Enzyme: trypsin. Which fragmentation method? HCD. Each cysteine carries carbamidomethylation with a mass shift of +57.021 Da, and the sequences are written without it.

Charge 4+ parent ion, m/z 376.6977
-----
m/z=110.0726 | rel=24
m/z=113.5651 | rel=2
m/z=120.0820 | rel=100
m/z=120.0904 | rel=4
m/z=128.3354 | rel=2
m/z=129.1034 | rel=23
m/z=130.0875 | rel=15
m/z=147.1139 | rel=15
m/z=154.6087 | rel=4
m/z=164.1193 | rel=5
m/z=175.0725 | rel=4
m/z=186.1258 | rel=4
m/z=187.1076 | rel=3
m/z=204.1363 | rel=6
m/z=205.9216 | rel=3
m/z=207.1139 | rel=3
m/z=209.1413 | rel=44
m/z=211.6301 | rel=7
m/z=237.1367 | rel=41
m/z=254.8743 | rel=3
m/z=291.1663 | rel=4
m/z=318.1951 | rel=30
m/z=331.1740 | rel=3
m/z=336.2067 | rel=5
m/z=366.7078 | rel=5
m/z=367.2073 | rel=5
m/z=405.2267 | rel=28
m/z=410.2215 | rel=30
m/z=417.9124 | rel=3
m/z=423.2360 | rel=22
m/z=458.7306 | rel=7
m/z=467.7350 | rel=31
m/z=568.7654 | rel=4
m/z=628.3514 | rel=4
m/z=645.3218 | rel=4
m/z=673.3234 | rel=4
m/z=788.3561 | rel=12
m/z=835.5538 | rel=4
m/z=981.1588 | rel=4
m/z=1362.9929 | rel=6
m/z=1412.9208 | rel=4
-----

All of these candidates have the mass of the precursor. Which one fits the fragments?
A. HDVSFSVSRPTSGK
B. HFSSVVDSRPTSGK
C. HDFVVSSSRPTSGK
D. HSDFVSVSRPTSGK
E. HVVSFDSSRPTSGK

HVVSFDSSRPTSGK, listed as E.

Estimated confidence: 0.99
Ion assignments: 120.0820 (imm(F)); 209.1413 (a(2)); 237.1367 (b(2)); 467.7350 (y(9)²⁺); 318.1951 (b(3)-H2O); 410.2215 (y(8)²⁺); 405.2267 (b(4)-H2O); 110.0726 (imm(H)); 129.1034 (y(1)-H2O); 423.2360 (b(4)); 147.1139 (y(1)); 130.0875 (y(1)-NH3); 458.7306 (y(9)-H2O²⁺); 204.1363 (y(2)); 336.2067 (b(3)); 366.7078 (y(7)²⁺); 186.1258 (y(2)-H2O); 291.1663 (y(3)); 628.3514 (y(6)-NH3); 175.0725 (int. SS); 331.1740 (int. SSR); 187.1076 (y(2)-NH3)